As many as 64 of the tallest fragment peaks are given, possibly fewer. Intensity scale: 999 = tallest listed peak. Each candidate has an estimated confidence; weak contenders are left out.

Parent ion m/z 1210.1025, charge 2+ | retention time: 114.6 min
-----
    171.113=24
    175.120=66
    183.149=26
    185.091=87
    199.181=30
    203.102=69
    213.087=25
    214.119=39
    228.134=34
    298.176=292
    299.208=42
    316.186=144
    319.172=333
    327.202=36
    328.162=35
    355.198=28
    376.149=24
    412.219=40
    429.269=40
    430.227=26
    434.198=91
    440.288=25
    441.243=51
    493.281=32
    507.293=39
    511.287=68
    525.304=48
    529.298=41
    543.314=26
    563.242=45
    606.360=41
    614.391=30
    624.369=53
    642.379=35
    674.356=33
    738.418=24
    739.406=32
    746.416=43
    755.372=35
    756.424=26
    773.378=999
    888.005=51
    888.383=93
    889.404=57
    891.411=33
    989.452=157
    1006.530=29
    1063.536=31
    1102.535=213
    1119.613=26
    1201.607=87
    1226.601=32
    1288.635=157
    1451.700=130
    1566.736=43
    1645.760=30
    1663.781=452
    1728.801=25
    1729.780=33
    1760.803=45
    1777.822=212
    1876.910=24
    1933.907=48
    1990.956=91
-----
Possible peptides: {"TTIIGGVNPDYSVLTDPLEDGSR": 0.99}
PTMs: none | Intensity explained: 79% | Backbone bonds with an ion: 18 of 22 | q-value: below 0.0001 | Taxon: Ruegeria pomeroyi | Observed mass: 2418.190 Da | Order taken from the database: T15-D16, P17-L18, G21-S22
Fragment annotation: 171.113: int. IG | 175.120: y(1) | 185.091: b(2)-H2O | 203.102: b(2) | 213.087: int. PD | 214.119: int. VN | 228.134: int. IGG | 298.176: b(3)-H2O | 316.186: b(3) | 319.172: y(3) | 327.202: int. IGGV | 328.162: int. GGVN | 376.149: int. PDY | 429.269: b(4) | 434.198: y(4) | 525.304: b(6)-H2O | 543.314: b(6) | 563.242: y(5) | 614.391: a(7) | 624.369: b(7)-H2O | 642.379: b(7) | 738.418: b(8)-H2O | 755.372: y(7)-H2O | 756.424: b(8) | 773.378: y(7) | 989.452: y(9) | 1102.535: y(10) | 1201.607: y(11) | 1288.635: y(12) | 1451.700: y(13) | 1566.736: y(14) | 1645.760: y(15)-H2O | 1663.781: y(15) | 1760.803: y(16)-NH3 | 1777.822: y(16) | 1933.907: y(18)

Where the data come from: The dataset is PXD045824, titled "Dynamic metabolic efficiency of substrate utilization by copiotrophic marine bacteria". The study covers Alteromonas macleodii and Ruegeria pomeroyi DSS-3. The sample: strain: DSS-3; material: cells; medium: glucose + acetate. Digest: trypsin. Instrument used: Orbitrap Fusion.